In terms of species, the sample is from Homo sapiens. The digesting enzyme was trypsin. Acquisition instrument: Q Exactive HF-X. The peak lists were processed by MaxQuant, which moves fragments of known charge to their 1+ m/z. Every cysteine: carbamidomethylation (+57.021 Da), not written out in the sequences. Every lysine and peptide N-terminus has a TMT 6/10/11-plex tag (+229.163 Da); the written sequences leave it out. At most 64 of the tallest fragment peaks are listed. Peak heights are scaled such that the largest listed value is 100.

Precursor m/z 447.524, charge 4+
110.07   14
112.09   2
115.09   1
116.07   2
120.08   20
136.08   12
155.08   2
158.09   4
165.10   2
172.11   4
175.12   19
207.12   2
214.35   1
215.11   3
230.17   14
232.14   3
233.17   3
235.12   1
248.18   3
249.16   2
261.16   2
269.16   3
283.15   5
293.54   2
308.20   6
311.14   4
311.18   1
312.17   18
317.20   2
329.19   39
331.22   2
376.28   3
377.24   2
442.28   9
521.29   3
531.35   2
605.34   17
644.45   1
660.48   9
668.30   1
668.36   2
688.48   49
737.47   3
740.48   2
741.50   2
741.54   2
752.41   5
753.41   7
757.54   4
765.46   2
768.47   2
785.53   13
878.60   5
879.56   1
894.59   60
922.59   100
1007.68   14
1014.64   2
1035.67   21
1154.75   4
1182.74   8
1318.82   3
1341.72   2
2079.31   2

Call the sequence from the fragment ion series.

The precursor at m/z 447.524 with charge 4+ has a neutral mass of 1786.067 Da.

The y-ion series, read from the C-terminus, with a start of 19.018 (water plus a proton):
y1 175.12: +156.10 = R
y2 232.14: +57.02 = G
y3 329.19: +97.05 = P
y4 442.28: +113.09 = L/I
y5 605.34: +163.06 = Y
y6 752.41: +147.07 = F
Taking the last y ion from MH+ leaves 1034.66 = residues not identified by this step

The b series goes from the N-terminus, and its starting value is a proton (1.007):
b1 331.22: +330.21 = T with the terminal +229.16
b2 688.48: +357.26 = K(+229.16)
b3 785.53: +97.05 = P
b4 922.59: +137.06 = H
b5 1035.67: +113.08 = L/I
b6 1182.74: +147.07 = F

Sequence matched: TKPHLFYIPGR (theoretical mass 1786.066 Da). These steps cannot tell L from I.

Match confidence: firm
Peak identities: 110.07 imm(H), 112.09 imm(R-17), 120.08 imm(F), 136.08 imm(Y), 155.08 int PG, 158.09 y1-17, 165.10 y3(2+), 175.12 y1, 207.12 int PH-28, 215.11 y2-17, 230.17 intact tag, 232.14 y2, 233.17 int LF-28, 235.12 int PH, 261.16 int LF, 283.15 int FY-28, 308.20 b4(3+), 311.14 int FY, 311.18 y3-18, 312.17 y3-17, 329.19 y3, 331.22 b1, 442.28 y4, 605.34 y5, 660.48 a2, 688.48 b2, 752.41 y6, 757.54 a3, 785.53 b3, 894.59 a4, 922.59 b4, 1007.68 a5, 1035.67 b5, 1154.75 a6, 1182.74 b6